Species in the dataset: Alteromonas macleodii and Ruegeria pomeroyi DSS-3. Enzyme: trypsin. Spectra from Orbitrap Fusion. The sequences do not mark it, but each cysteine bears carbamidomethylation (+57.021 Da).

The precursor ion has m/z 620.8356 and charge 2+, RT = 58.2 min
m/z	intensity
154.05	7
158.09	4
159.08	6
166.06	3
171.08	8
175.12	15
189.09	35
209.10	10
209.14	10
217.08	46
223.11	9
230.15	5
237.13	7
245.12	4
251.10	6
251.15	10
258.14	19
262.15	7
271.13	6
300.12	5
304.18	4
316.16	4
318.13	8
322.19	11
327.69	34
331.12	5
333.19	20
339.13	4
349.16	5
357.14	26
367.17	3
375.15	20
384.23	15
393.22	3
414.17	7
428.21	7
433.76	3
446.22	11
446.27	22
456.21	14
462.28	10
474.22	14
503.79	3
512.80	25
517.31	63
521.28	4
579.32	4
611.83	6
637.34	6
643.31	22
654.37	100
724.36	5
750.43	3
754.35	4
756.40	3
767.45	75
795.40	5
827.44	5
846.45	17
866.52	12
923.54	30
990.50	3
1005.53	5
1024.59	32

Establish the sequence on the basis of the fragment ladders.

The neutral mass calculated from the precursor m/z 620.8356 and charge 2+ is 1239.657 Da.

y series, read from the C-terminus, starting from water plus a proton (19.018):
y1 175.12: +156.10 = R
y2 262.15: +87.03 = S
y3 333.19: +71.04 = A
y4 446.27: +113.08 = L/I
y5 517.31: +71.04 = A
y6 654.37: +137.06 = H
y7 767.45: +113.08 = L/I
y8 866.52: +99.07 = V
y9 923.54: +57.02 = G
y10 1024.59: +101.05 = T
Beyond the last y ion, up to the whole peptide (MH+): 216.07 = maybe D + T, or E + S; order not shown

Beginning at a proton (1.007), read the b ions from the N-terminus:
b2 217.08: +216.07 = maybe D + T, or E + S; order not shown
b3 318.13: +101.05 = T
b4 375.15: +57.02 = G
b5 474.22: +99.07 = V
b7 724.36: +250.14 = maybe H + L/I; order not shown
b8 795.40: +71.04 = A

These steps get as far as [gap 216.07]TGVLHALASR, leaving the gaps open. L = Leu or Ile.

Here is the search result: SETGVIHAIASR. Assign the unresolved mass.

216.07 Da is SE, whose residues add up to 216.075.
Total: 1239.657 Da calculated, 1239.657 Da from the precursor.

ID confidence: near certain
Fragment matches:
158.09,y1-NH3+
159.08,int TG
175.12,y1+
189.09,a2+
209.10,int HA
217.08,b2+
245.12,y2-NH3+
251.15,int IH
258.14,int TGV
262.15,y2+
300.12,b3-H2O+
316.16,y3-NH3+
318.13,b3+
322.19,int IHA
327.69,y6++
333.19,y3+
357.14,b4-H2O+
375.15,b4+
384.23,y7++
393.22,int HAIA
433.76,y8++
446.22,a5+
446.27,y4+
456.21,b5-H2O+
462.28,y9++
474.22,b5+
503.79,y10-H2O++
512.80,y10++
517.31,y5+
611.83,p-H2O++
637.34,y6-NH3+
654.37,y6+
724.36,b7+
750.43,y7-NH3+
767.45,y7+
795.40,b8+
866.52,y8+
923.54,y9+
1024.59,y10+
Probable second peptide in the scan: SYYAIPENQR [z=2] - b2+ 251.10, b3+ 414.17, y5+ 643.31, y6+ 756.40, y7+ 827.44, y8+ 990.50